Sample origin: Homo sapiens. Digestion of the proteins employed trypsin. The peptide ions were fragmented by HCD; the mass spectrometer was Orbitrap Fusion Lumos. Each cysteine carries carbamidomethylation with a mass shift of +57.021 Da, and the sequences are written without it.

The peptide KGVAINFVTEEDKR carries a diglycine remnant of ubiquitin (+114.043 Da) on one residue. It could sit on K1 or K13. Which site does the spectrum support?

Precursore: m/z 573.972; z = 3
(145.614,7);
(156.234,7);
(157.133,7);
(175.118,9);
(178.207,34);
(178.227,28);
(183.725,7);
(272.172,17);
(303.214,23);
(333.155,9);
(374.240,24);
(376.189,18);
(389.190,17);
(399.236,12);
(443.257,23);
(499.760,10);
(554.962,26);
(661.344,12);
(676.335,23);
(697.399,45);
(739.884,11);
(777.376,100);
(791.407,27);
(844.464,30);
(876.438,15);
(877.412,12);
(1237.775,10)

K1 bears the modification, and the peptide is K(+114.04)GVAINFVTEEDKR. K1, not K13, is consistent with b6+ at 697.399, y6+ at 777.376 and b7+ at 844.464.

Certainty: near certain, 99%
Fragment matches: y1+ (175.118) | a2+ (272.172) | y2+ (303.214) | y6++ (389.190) | b3+ (399.236) | y11++ (661.344) | y5+ (676.335) | b6+ (697.399) | y6+ (777.376) | b7+ (844.464) | y7+ (876.438)